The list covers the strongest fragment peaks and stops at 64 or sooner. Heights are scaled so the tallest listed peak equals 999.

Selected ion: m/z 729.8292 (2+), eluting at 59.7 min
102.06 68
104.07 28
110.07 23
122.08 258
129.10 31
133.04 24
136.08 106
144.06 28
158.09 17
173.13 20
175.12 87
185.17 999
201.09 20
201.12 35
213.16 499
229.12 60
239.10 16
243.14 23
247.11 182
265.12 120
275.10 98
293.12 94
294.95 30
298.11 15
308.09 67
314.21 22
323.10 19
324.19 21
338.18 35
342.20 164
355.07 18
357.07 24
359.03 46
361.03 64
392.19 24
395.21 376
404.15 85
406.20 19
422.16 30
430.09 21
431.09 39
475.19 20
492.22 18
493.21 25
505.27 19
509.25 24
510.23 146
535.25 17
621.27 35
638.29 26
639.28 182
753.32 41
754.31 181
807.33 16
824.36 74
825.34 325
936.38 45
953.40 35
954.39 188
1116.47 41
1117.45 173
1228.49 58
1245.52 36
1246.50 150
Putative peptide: LVEYEADEN[+0.9840]GYR
Probability correct: 0.99
Modified residues: deamidation on N9 | Share of listed intensity explained: 77% | Cleavages seen: 10 of 11 | Species: Ixodes scapularis | Neutral mass: 1457.644 Da | Residues the ladder does not order: L1-V2
Peak identities:
102.06 68 imm E
104.07 28 n/a
110.07 23 n/a
122.08 258 n/a
129.10 31 n/a
133.04 24 n/a
136.08 106 imm Y
144.06 28 n/a
158.09 17 y1-NH3
173.13 20 n/a
175.12 87 y1
185.17 999 a2
201.09 20 internal EA
201.12 35 internal VE-CO
213.16 499 b2
229.12 60 internal VE
239.10 16 n/a
243.14 23 n/a
247.11 182 n/a
265.12 120 internal EY-CO
275.10 98 internal EY-H2O
293.12 94 internal EY
294.95 30 n/a
298.11 15 n/a
308.09 67 n/a
314.21 22 a3
323.10 19 n/a
324.19 21 b3-H2O
338.18 35 y2
342.20 164 b3
355.07 18 n/a
357.07 24 n/a
359.03 46 n/a
361.03 64 n/a
392.19 24 internal VEY
395.21 376 y3
404.15 85 internal EYE-H2O
406.20 19 n/a
422.16 30 internal EYE
430.09 21 n/a
431.09 39 n/a
475.19 20 n/a
492.22 18 y4-H2O
493.21 25 n/a
505.27 19 b4
509.25 24 n/a
510.23 146 y4
535.25 17 n/a
621.27 35 y5-H2O
638.29 26 n/a
639.28 182 y5
753.32 41 n/a
754.31 181 y6
807.33 16 y7-H2O
824.36 74 n/a
825.34 325 y7
936.38 45 y8-H2O
953.40 35 n/a
954.39 188 y8
1116.47 41 n/a
1117.45 173 y9
1228.49 58 y10-H2O
1245.52 36 n/a
1246.50 150 y10

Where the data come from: The study's record names Ixodes scapularis and Oryctolagus cuniculus. Sample conditions: extract: urea protein extract, trypsin digest. The peptides result from digestion with trypsin. What were the spectra measured on? Q Exactive HF.